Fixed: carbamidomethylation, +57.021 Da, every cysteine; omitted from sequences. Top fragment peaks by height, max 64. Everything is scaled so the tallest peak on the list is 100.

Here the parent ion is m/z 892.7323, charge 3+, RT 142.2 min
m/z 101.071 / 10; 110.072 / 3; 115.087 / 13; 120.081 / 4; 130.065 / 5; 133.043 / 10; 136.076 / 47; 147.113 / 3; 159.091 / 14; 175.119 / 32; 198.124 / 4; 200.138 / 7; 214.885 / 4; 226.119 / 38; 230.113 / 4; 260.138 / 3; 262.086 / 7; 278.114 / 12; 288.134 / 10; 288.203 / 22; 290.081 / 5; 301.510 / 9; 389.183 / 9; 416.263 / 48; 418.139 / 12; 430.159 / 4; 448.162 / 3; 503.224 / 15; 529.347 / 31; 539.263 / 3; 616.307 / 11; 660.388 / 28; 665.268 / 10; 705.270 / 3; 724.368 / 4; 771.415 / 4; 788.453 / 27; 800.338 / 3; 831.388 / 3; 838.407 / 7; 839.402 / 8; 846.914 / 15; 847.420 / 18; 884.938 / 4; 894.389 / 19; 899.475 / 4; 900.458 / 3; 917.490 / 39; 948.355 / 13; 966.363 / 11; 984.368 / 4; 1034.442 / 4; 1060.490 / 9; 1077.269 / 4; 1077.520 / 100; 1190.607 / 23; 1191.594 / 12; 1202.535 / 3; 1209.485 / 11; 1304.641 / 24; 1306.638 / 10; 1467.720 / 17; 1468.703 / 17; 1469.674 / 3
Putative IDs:
#1 WTCTSSSSSPQYNICEQMIQIR - 0.99
Formula: C111H174N32O39S3
Intensity explained: 80%
Cleavages seen: 14 of 21
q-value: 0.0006
Measured neutral mass: 2675.175 Da
Residues the ladder does not order: W1-T2, T4-S9, P10-Q11
Peaks accounted for: 175.12 y(1) | 288.20 y(2) | 416.26 y(3) | 529.35 y(4) | 660.39 y(5) | 788.45 y(6) | 917.49 y(7) | 1077.52 y(8) | 539.26 y(8)++ | 1190.61 y(9) | 1304.64 y(10) | 1467.72 y(11) | 846.91 y(13)++ | 288.13 b(2) | 448.16 b(3) | 984.37 b(9) | 1209.49 b(11) | 771.42 y(6)-NH3 | 899.48 y(7)-H2O | 900.46 y(7)-NH3 | 1060.49 y(8)-NH3 | 838.41 y(13)-NH3++ | 430.16 b(3)-H2O | 705.27 b(6)-H2O | 966.36 b(9)-H2O | 260.14 a(2) | 198.12 PQ-CO internal | 226.12 PQ internal | 262.09 TC internal | 278.11 YN internal | 290.08 CE internal | 389.18 PQY internal | 418.14 CEQ internal | 503.22 PQYN internal | 616.31 PQYNI internal | 101.07 Imm-Q | 133.04 Imm-C(cam) | 136.08 Imm-Y | 159.09 Imm-W | 847.42 y(13)++ isotope

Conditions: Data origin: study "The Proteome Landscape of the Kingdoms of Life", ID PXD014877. The protease here was trypsin. Acquisition details: instrument Q Exactive, fragmentation HCD.